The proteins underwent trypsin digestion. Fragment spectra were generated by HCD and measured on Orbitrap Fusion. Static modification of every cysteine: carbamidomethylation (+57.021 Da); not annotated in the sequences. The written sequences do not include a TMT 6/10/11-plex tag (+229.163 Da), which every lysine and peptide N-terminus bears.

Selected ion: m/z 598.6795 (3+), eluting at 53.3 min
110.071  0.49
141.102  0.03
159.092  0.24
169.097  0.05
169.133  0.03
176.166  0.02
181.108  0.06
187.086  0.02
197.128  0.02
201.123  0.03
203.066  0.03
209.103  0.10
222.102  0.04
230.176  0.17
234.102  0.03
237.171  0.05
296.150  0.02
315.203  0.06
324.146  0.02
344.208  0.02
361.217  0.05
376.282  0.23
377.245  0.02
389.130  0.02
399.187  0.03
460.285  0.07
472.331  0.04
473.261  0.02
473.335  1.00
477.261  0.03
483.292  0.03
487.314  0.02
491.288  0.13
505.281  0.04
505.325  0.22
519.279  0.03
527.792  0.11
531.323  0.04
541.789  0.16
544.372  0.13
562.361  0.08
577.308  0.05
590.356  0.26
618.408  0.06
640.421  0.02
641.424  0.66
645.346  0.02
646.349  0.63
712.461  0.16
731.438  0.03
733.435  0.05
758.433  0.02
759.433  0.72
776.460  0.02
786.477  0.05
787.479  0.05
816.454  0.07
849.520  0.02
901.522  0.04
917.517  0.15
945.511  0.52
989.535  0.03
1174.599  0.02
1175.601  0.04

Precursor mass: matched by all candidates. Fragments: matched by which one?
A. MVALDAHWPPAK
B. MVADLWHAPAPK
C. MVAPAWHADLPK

MVADLWHAPAPK, listed as B.

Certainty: high
Fragment ions: immonium H at 110.071, internal AP-28 at 141.102, immonium W at 159.092, internal AP at 169.097, internal HA-28 at 181.108, internal HA at 209.103, y2^2 at 237.171, b1 at 361.217, y1 at 376.282, b2 at 460.285, y2 at 473.335, b3 at 531.323, b7^2 at 541.789, y3 at 544.372, b8^2 at 577.308, y4 at 641.424, b4 at 646.349, y5 at 712.461, a5 at 731.438, b5 at 759.433, y6 at 849.520, a6 at 917.517, b6 at 945.511